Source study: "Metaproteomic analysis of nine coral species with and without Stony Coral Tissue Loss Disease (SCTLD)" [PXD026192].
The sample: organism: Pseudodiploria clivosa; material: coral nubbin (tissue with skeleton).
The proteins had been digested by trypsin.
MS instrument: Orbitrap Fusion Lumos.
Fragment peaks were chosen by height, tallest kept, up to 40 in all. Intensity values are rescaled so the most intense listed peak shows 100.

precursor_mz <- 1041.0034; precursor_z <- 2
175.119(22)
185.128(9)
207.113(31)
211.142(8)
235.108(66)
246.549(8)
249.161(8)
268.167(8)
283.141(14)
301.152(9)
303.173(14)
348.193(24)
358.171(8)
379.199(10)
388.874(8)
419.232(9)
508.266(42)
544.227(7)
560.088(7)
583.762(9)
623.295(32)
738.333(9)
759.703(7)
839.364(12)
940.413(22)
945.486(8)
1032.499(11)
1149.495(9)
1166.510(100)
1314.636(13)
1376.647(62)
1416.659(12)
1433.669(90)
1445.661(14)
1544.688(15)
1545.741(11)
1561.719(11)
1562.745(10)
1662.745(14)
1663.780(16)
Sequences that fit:
* AYIATQGPLPETTDDFWR [high, 99%]
Mods: none
Molecular formula: C95H137N23O30
Calculated mass: 2079.9902 Da
Share of listed intensity explained: 83%
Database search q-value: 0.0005
Neutral mass: 2079.992 Da
Order not shown by the fragments: A1-Y2, P8-L9, P10-E11, F16-W17
Fragment ions: {"y1": 175.12, "internal IA": 185.13, "a2": 207.11, "internal PL": 211.14, "b2": 235.11, "internal GPL": 268.17, "internal QGP": 283.14, "internal ATQ": 301.15, "b3": 348.19, "internal ATQG": 358.17, "b4": 419.23, "y3": 508.27, "internal PETTD": 544.23, "y9²⁺": 583.76, "y4": 623.30, "y5": 738.33, "y6": 839.36, "y7": 940.41, "parent-NH3²⁺": 1032.50, "y9-NH3": 1149.50, "y9": 1166.51, "y11": 1376.65, "y12-NH3": 1416.66, "y12": 1433.67, "y13-NH3": 1544.69, "y13": 1561.72, "y14": 1662.75}